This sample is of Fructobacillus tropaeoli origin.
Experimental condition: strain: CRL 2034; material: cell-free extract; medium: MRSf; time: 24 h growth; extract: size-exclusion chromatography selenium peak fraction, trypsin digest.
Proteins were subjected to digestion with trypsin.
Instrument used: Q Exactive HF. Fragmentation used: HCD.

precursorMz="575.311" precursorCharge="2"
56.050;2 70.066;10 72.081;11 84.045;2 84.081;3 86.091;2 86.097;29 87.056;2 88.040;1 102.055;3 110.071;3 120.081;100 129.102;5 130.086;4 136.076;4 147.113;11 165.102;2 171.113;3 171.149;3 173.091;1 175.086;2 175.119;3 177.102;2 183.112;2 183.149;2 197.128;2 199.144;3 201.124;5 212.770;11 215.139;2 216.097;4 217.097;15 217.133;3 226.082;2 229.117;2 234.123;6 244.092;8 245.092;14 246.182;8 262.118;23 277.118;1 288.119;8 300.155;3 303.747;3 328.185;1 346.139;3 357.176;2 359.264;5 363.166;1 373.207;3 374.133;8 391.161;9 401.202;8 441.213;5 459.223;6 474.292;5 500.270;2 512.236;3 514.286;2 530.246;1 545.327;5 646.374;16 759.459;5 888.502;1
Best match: FNELTADLVK (almost certain, 99%)
Modified residues: none
Monoisotopic mass: 1148.6077 Da
Intensity explained: 76%
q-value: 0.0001
Protein's organism: Fructobacillus tropaeoli
Order not fixed by the main ion series: F1-N2
Identified fragments:
56.050;2 [?] 70.066;10 [?] 72.081;11 [imm. V] 84.045;2 [imm. E-H2O] 84.081;3 [imm. K-NH3] 86.091;2 [?] 86.097;29 [imm. L/I] 87.056;2 [imm. N] 88.040;1 [imm. D] 102.055;3 [imm. E] 110.071;3 [?] 120.081;100 [imm. F] 129.102;5 [y1-H2O] 130.086;4 [y1-NH3] 136.076;4 [?] 147.113;11 [y1] 165.102;2 [?] 171.113;3 [?] 171.149;3 [?] 173.091;1 [TA internal] 175.086;2 [?] 175.119;3 [?] 177.102;2 [?] 183.112;2 [?] 183.149;2 [?] 197.128;2 [LT-H2O internal] 199.144;3 [?] 201.124;5 [DL-CO internal] 212.770;11 [?] 215.139;2 [LT internal] 216.097;4 [NE-CO internal] 217.097;15 [?] 217.133;3 [?] 226.082;2 [NE-H2O internal] 229.117;2 [DL internal] 234.123;6 [a2] 244.092;8 [NE internal] 245.092;14 [b2-NH3] 246.182;8 [y2] 262.118;23 [b2] 277.118;1 [?] 288.119;8 [TAD internal] 300.155;3 [ADL internal] 303.747;3 [?] 328.185;1 [DLV internal] 346.139;3 [?] 357.176;2 [NEL internal] 359.264;5 [y3] 363.166;1 [a3] 373.207;3 [?] 374.133;8 [b3-NH3] 391.161;9 [b3] 401.202;8 [LTAD internal] 441.213;5 [?] 459.223;6 [?] 474.292;5 [y4] 500.270;2 [?] 512.236;3 [?] 514.286;2 [?] 530.246;1 [?] 545.327;5 [y5] 646.374;16 [y6] 759.459;5 [y7] 888.502;1 [y8]